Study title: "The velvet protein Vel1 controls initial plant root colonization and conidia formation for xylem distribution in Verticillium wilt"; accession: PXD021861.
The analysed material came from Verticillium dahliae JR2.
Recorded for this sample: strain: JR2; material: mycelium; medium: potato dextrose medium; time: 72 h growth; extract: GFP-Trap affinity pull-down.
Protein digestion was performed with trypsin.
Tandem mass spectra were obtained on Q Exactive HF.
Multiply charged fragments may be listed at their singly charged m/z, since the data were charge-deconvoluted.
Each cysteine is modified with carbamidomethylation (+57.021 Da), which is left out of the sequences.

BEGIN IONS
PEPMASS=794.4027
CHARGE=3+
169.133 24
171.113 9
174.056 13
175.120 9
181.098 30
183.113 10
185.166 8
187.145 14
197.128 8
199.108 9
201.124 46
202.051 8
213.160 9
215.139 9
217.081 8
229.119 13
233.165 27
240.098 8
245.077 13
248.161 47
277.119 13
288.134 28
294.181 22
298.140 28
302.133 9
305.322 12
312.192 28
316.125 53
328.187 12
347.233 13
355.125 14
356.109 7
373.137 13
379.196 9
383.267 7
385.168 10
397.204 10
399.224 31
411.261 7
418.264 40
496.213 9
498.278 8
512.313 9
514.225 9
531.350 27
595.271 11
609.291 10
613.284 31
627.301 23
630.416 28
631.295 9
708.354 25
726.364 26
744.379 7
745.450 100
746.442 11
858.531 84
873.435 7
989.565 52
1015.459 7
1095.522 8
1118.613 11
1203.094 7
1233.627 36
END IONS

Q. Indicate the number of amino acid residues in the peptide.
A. 21 residues.

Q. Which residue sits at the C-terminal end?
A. The residue is lysine (K).

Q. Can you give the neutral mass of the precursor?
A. 2380.186 Da, calculated as (m/z − 1.00728) × 3.

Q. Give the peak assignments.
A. 171.11 is internal-AV; 185.17 is internal-VI-CO; 187.15 is internal-TI-CO; 197.13 is internal-TI-H2O; 201.12 is a2; 213.16 is internal-VI; 215.14 is internal-TI; 217.08 is internal-DT; 229.12 is b2; 245.08 is internal-DE; 248.16 is y2; 277.12 is internal-FE; 298.14 is b3-H2O; 302.13 is internal-SVD; 328.19 is internal-IDV; 347.23 is y3; 355.13 is internal-EQD-H2O; 373.14 is internal-EQD; 383.27 is internal-VIAV; 397.20 is b4-H2O; 399.22 is internal-DVIA; 418.26 is y4; 531.35 is y5; 613.28 is b6-H2O; 630.42 is y6; 631.30 is b6; 726.36 is b7-H2O; 744.38 is b7; 745.45 is y7; 858.53 is y8; 873.44 is b8-H2O; 989.57 is y9; 1118.61 is y10; 1233.63 is y11

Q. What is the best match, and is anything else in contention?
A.
  EVSVDTIFEQDEMIDVIAVTK, good, 90%

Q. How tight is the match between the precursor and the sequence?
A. The theoretical value, m/z 794.3979, yields a relative error of +6.0 ppm.

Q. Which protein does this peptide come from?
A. Large ribosomal subunit protein uL3 (BJF96_g443, A0A2J8CI74), residues 203 to 223.

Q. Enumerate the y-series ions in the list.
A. y2, y3, y4, y5, y6, y7, y8, y9, y10 and y11.

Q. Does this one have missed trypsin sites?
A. No.